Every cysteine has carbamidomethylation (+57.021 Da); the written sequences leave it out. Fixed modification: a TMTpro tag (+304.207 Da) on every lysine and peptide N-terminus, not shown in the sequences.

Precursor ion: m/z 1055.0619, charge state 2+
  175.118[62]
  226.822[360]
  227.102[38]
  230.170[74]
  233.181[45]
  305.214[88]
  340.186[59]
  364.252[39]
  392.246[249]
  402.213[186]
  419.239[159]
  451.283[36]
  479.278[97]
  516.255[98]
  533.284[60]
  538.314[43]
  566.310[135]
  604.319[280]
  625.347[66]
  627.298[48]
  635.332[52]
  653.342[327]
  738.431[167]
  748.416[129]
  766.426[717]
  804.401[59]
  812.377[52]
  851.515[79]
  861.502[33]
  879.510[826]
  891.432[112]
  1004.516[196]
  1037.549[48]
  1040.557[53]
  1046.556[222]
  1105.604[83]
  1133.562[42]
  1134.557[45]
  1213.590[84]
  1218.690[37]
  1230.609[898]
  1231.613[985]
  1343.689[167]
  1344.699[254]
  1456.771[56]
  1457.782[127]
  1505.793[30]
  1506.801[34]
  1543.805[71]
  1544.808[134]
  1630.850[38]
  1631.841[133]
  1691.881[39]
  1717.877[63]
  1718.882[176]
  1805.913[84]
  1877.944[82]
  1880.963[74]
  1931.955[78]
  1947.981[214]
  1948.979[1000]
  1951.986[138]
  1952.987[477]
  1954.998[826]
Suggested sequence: SSSSLLPELSAEANPFR (prob. 0.99)
Mods: only the fixed ones; Precursor mass error: +0.9 ppm; Intensity explained: 64%; Cleavages seen: 14 of 16; Order not shown by the fragments: A11-E12, P15-F16
Identified fragments:
y1	175.118
y3	419.239
y4	533.284
y5	604.319
y7	804.401
y8	891.432
y9	1004.516
y10	1133.562
y11	1230.609
y12	1343.689
y13	1456.771
y14	1543.805
y15	1630.850
y16	1717.877
b1	392.246
b2	479.278
b3	566.310
b4	653.342
b5	766.426
b6	879.510
b8	1105.604
b9	1218.690
b12	1505.793
y3-NH3	402.213
y4-NH3	516.255
y11-NH3	1213.590
b4-H2O	635.332
b5-H2O	748.416
b6-H2O	861.502
a1	364.252
a2	451.283
a3	538.314
a4	625.347
a5	738.431
a6	851.515
precursor-NH3++	1046.556
int(PE)	227.102
int(LPE)	340.186
int(PELSAE)	627.298
intact tag	305.214
y10 iso1	1134.557
y11 iso1	1231.613
y12 iso1	1344.699
b12 iso1	1506.801

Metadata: Proteins were digested with trypsin. Data acquired on Orbitrap Fusion Lumos.